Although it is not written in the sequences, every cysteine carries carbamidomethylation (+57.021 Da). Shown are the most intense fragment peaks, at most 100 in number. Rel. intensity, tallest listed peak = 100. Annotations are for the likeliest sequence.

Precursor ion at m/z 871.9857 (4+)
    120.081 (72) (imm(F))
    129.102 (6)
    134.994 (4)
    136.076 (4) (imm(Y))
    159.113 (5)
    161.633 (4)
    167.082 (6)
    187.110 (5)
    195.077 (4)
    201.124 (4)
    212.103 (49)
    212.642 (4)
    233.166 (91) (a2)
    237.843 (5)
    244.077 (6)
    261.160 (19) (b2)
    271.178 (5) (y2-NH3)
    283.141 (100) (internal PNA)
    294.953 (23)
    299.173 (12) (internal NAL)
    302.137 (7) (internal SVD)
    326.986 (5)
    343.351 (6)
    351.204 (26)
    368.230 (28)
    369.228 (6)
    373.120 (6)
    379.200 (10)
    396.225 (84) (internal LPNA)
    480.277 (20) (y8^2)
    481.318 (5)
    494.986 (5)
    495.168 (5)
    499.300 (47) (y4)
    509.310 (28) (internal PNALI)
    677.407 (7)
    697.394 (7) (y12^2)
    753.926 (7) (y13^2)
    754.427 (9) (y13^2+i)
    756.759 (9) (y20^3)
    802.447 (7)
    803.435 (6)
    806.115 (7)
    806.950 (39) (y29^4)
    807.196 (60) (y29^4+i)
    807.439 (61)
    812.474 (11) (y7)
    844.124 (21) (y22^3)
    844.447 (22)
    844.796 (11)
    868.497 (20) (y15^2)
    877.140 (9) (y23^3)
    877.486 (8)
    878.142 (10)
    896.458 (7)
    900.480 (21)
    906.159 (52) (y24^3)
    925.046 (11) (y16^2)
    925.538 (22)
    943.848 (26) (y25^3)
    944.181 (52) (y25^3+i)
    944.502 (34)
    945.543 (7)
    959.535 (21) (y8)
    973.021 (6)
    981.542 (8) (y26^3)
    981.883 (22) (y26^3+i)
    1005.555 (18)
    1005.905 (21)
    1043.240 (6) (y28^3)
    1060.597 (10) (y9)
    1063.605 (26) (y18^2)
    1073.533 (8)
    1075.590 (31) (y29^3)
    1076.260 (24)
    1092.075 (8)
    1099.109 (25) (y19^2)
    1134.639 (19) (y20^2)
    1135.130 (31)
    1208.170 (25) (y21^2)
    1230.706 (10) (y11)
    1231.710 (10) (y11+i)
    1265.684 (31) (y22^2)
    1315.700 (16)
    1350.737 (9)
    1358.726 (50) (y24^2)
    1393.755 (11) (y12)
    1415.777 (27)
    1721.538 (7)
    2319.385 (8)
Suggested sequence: FLPNALISVDFAANYLTKIYGLTFGQKPNLR
Confidence in the match: 99%
Theoretical neutral mass: 3483.8918 Da | Error: +6.3 ppm | Protein: Podocan (PODN, Q7Z5L7) | Location: 164-194 | Order not shown by the fragments: F1-L2, N4-A5, N14-Y15, T17-K18, G21-L22, G25-K27, P28-R31

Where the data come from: Organism of origin: Homo sapiens. Proteins were proteolysed with trypsin. Precursor fragmentation: HCD.